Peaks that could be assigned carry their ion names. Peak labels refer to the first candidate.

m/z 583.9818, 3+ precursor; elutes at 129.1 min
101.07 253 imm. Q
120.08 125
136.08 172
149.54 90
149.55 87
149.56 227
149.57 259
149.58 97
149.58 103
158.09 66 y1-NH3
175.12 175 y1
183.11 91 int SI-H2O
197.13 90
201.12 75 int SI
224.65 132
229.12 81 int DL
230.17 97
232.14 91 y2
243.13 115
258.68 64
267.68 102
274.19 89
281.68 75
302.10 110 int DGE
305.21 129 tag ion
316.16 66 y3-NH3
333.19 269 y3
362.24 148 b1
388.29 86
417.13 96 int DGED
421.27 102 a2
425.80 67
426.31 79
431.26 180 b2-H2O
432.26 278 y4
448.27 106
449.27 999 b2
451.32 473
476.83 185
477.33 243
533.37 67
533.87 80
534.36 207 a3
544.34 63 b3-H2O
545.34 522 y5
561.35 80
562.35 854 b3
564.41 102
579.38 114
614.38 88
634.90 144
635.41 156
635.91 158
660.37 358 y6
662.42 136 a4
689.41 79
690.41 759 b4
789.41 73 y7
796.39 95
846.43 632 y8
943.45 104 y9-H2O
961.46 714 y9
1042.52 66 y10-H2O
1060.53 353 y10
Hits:
#1 [+304.2071]-GSIQVDGEDLVTGR	99%
Modifications: a TMTpro tag on the N-terminus
Elemental formula: C67[13C]7H125N19[15N]2O27
Calculated mass: 1748.9229 Da
Precursor mass error: +0.4 ppm
Explained intensity: 65%
Cleavages seen: 13 of 13
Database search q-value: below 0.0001
From protein: Basement membrane-specific heparan sulfate proteoglycan core protein (Hspg2, Q05793)
Organism: Mus musculus
Observed mass: 1748.924 Da

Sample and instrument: Organism: Mus musculus. The digest was prepared with trypsin. Precursors were fragmented using HCD; instrument: Orbitrap Fusion.